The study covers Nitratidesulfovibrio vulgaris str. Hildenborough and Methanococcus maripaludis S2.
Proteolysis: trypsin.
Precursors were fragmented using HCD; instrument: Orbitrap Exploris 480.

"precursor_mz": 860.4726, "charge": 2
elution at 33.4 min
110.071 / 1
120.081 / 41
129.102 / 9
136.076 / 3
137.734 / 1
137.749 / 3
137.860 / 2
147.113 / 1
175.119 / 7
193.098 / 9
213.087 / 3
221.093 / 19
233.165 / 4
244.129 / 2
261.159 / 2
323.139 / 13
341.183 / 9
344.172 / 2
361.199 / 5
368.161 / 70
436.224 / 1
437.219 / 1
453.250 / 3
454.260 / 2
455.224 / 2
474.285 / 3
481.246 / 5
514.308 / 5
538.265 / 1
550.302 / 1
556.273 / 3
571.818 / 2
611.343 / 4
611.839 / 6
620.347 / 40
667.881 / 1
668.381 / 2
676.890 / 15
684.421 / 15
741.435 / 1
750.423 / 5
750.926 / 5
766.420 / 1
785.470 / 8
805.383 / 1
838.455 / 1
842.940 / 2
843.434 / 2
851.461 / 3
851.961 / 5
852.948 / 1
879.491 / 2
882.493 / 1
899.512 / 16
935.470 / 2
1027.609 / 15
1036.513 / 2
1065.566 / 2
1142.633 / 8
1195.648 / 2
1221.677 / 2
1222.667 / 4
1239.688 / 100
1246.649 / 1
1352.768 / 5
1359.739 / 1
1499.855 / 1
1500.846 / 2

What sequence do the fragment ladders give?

Precursor: m/z 860.4726; charge: 2+; neutral mass: 1718.931 Da.

Start at 19.018 (water plus a proton) and follow the y series from the C-terminus:
y1 175.119: +156.101 = R
y2 361.199: +186.080 = W
y3 474.285: +113.086 = L/I
y5 684.421: +210.136 = a gap, perhaps L/I + P
y6 785.470: +101.049 = T
y7 899.512: +114.042 = N
y8 1027.609: +128.097 = K
y9 1142.633: +115.024 = D
y10 1239.688: +97.055 = P
y11 1352.768: +113.080 = L/I
Remaining mass between the last y ion and MH+: 367.17 = an unresolved gap

b series read N-terminus first; origin at a proton (1.007):
b2 221.093: +220.086 = a gap, perhaps G + Y
b3 368.161: +147.068 = F
b4 481.246: +113.085 = L/I
b? 935.470: +454.224 = an unresolved gap
b? 1036.513: +101.043 = T
b? 1246.649: +210.136 = a gap, perhaps L/I + P
b? 1359.739: +113.090 = L/I
Between the last b ion and the whole peptide (MH+ - H2O): 342.19 = a gap, perhaps R + W

The steps fix (220.086 Da)FLPDKNT(210.136 Da)LWR, where a mass stands for residues that they leave open. Each L may be isoleucine.

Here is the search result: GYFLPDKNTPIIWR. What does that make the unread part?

220.086: GY, 220.085 by calculation
210.136: PI, 210.137 by calculation
Peptide mass: 1718.914 Da (calculated).

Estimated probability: 0.99
Peak identities:
- y(1), 175.119
- y(2), 361.199
- y(3), 474.285
- y(5), 684.421
- y(6), 785.470
- y(7), 899.512
- y(8), 1027.609
- y(8)^2, 514.308
- y(9), 1142.633
- y(9)^2, 571.818
- y(10), 1239.688
- y(10)^2, 620.347
- y(11), 1352.768
- y(11)^2, 676.890
- y(12)^2, 750.423
- b(2), 221.093
- b(3), 368.161
- b(4), 481.246
- b(8), 935.470
- b(9), 1036.513
- b(11), 1246.649
- b(12), 1359.739
- y(2)-NH3, 344.172
- y(7)-NH3, 882.493
- y(10)-H2O, 1221.677
- y(10)-NH3, 1222.667
- y(10)-H2O^2, 611.343
- y(10)-NH3^2, 611.839
- y(11)-H2O^2, 667.881
- y(11)-NH3^2, 668.381
- a(2), 193.098
- a(4), 453.250
- prec-H2O^2, 851.461
- prec-NH3^2, 851.961
- int(PD), 213.087
- int(FL-CO), 233.165
- int(DK), 244.129
- int(FL), 261.159
- int(PDK), 341.183
- int(PDKN), 455.224
- int(PDKNT), 556.273
- F immonium, 120.081
- Y immonium, 136.076
- y(12)^2 M+1, 750.926